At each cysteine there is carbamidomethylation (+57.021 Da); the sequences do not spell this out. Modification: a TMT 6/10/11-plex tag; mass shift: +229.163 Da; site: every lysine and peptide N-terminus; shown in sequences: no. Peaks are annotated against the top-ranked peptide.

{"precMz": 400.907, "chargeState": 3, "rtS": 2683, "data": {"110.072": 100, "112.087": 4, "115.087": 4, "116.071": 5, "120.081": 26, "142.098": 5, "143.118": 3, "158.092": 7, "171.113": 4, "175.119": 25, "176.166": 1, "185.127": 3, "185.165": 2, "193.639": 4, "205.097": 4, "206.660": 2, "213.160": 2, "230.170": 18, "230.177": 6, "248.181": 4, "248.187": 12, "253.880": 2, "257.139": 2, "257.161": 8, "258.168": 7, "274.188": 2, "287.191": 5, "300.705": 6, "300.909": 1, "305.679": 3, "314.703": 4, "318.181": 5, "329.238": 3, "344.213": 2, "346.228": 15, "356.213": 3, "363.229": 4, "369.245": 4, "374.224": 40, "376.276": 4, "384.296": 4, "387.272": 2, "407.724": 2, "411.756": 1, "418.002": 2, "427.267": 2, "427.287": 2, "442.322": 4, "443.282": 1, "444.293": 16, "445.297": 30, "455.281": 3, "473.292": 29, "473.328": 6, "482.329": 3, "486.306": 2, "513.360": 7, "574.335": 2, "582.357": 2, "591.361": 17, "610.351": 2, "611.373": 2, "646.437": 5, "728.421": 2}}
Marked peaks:
175.119 y1
274.188 y2
387.272 y3
444.293 y4
591.361 y5
728.421 y6
287.191 b1
374.224 b2
473.292 b3
610.351 b4
305.679 b4++
407.724 b6++
158.092 y1-NH3
257.161 y2-NH3
427.267 y4-NH3
574.335 y5-NH3
356.213 b2-H2O
455.281 b3-H2O
346.228 a2
445.297 a3
582.357 a4
143.118 internal GL-CO
171.113 internal GL
185.165 internal LV-CO
205.097 internal FG
213.160 internal LV
318.181 internal FGL
110.072 imm H
112.087 imm R-NH3
120.081 imm F
230.170 intact tag
Proposed peptide: GSVHFGLVR
ID confidence: very high, 99%
Modified residues: only the fixed ones
Elemental formula: C52[13C]4H90N15[15N]O13
Monoisotopic mass: 1199.6978 Da
Intensity explained: 76%
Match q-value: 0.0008
Protein's organism: Homo sapiens

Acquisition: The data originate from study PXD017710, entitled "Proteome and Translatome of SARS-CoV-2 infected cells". The origin of the sample is Homo sapiens. Experimental condition: run type: fraction series; material: cells; fraction: 8. The sample was digested using trypsin. Acquisition details: instrument Q Exactive HF, fragmentation HCD.